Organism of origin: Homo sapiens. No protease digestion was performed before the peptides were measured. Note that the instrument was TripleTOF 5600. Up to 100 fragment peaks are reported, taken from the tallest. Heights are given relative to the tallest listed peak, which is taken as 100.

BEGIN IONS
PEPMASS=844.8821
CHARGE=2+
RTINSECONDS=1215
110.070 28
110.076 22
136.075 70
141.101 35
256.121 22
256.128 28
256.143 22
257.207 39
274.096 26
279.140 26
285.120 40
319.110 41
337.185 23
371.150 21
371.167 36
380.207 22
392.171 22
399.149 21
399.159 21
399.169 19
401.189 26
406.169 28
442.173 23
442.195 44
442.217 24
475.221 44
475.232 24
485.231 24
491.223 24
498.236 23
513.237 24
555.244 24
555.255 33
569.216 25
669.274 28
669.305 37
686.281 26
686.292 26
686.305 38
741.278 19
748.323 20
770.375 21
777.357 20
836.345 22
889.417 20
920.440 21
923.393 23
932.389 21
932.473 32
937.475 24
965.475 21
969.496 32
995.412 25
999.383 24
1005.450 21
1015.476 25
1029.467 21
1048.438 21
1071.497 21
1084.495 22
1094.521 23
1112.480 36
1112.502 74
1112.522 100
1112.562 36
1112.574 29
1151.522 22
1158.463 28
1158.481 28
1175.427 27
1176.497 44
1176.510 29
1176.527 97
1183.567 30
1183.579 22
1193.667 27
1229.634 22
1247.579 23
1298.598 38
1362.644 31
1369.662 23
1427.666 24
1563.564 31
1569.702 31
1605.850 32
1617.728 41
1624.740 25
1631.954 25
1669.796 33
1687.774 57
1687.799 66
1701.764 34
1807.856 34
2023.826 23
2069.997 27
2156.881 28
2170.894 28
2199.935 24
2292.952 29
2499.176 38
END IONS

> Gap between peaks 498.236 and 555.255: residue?
Spacing 57.019 -> glycine (G), residue mass 57.021.

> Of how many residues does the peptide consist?
Peptide length = 16 residues.

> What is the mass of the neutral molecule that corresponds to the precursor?
From (m/z − 1.00728) × 2 we get 1687.750 Da.

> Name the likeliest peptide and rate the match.
APSADAPM(+15.99)FVMGVNHE
Match probability: 95%
Also possible: none found

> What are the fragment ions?
285.120  y2
399.159  y3
498.236  y4
555.255  y5
686.292  y6
1176.510  y10
1247.579  y11
1617.728  y15
256.128  b3
442.195  b5
513.237  b6
669.274  y6-NH3
1015.476  y9-CH4SO
1112.522  y10-CH4SO
1158.481  y10-H2O
1183.567  y11-CH4SO
1298.598  y12-CH4SO
141.101  a2
485.231  a6
836.345  precursor-NH3²⁺
110.070  immonium H